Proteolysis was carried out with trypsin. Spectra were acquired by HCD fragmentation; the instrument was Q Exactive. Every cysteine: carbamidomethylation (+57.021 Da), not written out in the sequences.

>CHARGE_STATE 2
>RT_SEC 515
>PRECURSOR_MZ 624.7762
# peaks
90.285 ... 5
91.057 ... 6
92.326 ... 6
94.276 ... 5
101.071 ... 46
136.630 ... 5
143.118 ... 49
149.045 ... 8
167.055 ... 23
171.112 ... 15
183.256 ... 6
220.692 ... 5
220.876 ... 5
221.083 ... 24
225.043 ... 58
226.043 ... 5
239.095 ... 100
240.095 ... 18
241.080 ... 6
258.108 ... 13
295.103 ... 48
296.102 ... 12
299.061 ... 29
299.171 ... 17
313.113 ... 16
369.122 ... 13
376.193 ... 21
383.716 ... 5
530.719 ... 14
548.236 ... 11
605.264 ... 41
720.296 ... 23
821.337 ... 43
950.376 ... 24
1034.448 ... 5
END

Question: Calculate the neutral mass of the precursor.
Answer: A neutral mass of 1247.538 Da follows from (m/z − 1.00728) × 2.

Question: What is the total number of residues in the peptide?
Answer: Number of residues: 12.

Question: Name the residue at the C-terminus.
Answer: That is arginine (R).

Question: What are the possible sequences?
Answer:
1. GLQETDGGDSNR	99%

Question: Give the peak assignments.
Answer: {"376.193": "y3", "548.236": "y5", "605.264": "y6", "720.296": "y7", "821.337": "y8", "950.376": "y9", "171.112": "b2", "299.171": "b3", "530.719": "y10-H2O++", "143.118": "a2", "101.071": "imm(Q)"}

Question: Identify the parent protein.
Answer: Beta-D-xylosidase 4 (BXL4, Q9FLG1, Arabidopsis thaliana), residues 206 to 217 (not unique: other genes encoding it, 3).

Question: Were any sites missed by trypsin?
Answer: Missed cleavages: none.

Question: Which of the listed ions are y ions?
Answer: y3, y5, y6, y7, y8 and y9.